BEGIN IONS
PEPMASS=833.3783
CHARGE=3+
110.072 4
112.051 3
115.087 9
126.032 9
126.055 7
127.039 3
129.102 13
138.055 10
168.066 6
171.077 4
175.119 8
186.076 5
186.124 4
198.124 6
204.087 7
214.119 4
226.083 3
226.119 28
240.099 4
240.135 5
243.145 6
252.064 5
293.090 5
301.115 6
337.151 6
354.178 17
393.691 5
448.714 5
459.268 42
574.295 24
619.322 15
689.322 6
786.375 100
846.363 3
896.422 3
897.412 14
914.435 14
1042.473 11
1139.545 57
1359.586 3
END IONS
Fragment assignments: 175.12 is y1; 459.27 is y4; 574.30 is y5; 689.32 is y6; 786.38 is y7; 393.69 is y7++; 914.44 is y8; 1139.55 is y10; 846.36 is b7; 1359.59 is b12; 896.42 is y8-H2O; 897.41 is y8-NH3; 448.71 is y8-H2O++; 240.14 is b2-H2O; 186.12 is NV-CO internal; 198.12 is QP-CO internal; 214.12 is NV internal; 226.12 is QP internal; 301.12 is N[Deamidated]GQ internal; 354.18 is QPQ internal
Putative peptide: EKEDMNVNVN[Deamidated]GQPQQPDDGINR (confidence 0.75); EKEDMNVN[Deamidated]VNGQPQQPDDGINR (confidence 0.10)
Neutral mass: 2497.113 Da

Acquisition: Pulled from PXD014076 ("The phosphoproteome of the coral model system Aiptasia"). Organism: Exaiptasia diaphana. Phosphoproteomics of the sea anemone Aiptasia comparing aposymbiotic (symbiont-free) and symbiotic anemones. The sample: material: whole anemones; extract: TiO2 phosphopeptide enrichment after high pH fractionation. Digest: trypsin. Multiply charged fragments may be listed at their singly charged m/z, since the data were charge-deconvoluted.